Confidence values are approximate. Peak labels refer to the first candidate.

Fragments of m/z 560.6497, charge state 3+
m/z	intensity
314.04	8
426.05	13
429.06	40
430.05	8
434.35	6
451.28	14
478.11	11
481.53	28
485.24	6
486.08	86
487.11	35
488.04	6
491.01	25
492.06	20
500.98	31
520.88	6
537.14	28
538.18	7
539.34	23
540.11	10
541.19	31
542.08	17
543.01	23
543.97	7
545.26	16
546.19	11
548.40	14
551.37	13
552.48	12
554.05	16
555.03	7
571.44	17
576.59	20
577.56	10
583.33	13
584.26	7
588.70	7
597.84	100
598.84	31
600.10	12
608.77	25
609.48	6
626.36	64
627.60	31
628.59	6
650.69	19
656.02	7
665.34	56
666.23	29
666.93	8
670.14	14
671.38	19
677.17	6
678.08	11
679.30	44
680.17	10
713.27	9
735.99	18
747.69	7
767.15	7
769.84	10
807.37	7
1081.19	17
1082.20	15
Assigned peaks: 429.06: y4; 486.08: y5 +G; 670.14: y7 +AL; 485.24: y10++ +LAD; 543.01: y11++ +D; 571.44: y12++ +G; 677.17: y14++ +VL; 713.27: y15++ +A; 769.84: y16++ +I; 426.05: b5; 539.34: b6 +L; 541.19: b12++; 597.84: b13++ +L; 626.36: b14++ +G; 314.04: y3-H2O; 588.70: b13-H2O++; 430.05: y4 isotope; 487.11: y5 isotope
Proposed peptide: AAIAVLGDLADALGPNAK (prob. 0.99)
PTMs: none | Calculated mass: 1678.9254 Da | Error: +1.1 ppm | Measured neutral mass: 1678.927 Da

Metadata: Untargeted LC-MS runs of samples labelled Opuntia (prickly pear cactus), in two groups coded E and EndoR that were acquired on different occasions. Proteins were digested with trypsin. Fragmentation mode: CID. Expect fragment mass errors of up to 0.5 m/z.